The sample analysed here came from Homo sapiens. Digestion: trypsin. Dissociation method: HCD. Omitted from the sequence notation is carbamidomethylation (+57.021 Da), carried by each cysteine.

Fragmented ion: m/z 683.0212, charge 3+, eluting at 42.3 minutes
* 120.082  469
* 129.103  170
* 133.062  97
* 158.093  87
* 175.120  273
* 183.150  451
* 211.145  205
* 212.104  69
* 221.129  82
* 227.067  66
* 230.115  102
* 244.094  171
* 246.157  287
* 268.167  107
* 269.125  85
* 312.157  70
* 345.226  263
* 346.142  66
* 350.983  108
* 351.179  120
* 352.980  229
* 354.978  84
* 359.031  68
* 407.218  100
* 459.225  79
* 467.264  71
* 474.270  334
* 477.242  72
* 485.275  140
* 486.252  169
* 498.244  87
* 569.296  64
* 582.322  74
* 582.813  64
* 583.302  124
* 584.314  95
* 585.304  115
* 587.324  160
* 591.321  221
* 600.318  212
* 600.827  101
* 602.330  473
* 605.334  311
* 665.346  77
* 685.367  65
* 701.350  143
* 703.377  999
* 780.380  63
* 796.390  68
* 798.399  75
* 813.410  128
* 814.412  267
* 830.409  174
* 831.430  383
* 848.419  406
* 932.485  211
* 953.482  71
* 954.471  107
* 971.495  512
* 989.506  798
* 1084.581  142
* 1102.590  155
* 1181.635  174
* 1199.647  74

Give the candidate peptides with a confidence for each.
DQKLDTFPLGTQTQEVAR
Confidence: near certain
Not ruled out: none

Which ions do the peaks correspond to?
y_1 +R: 175.12
y_2 +A: 246.16
y_3 +V: 345.23
y_4 +E: 474.27
y_5 +Q: 602.33
y_6 +T: 703.38
y_7 +Q: 831.43
y_8 +T: 932.49
y_9 +G: 989.51
y_10 +L: 1102.59
y_11 +P: 1199.65
b_2 +DQ: 244.09
b_4 +KL: 485.28
b_6 +DT: 701.35
b_6++: 351.18
b_7 +F: 848.42
y_1-NH3: 158.09
y_5-H2O: 584.31
y_5-NH3: 585.30
y_6-H2O: 685.37
y_7-NH3: 814.41
y_7-H2O++: 407.22
y_9-H2O: 971.50
y_9-H2O++: 486.25
y_10-H2O: 1084.58
y_11-H2O: 1181.64
y_11-H2O++: 591.32
y_12-NH3++: 665.35
b_2-NH3: 227.07
b_4-H2O: 467.26
b_7-H2O: 830.41
int. PL-CO: 183.15
int. PL: 211.15
int. TQ-H2O: 212.10
int. TQ: 230.12
int. PLG: 268.17
int. TQTQ: 459.23
Imm-F: 120.08

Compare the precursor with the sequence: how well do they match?
Since the calculated m/z is 683.0200, the error works out to +1.8 ppm.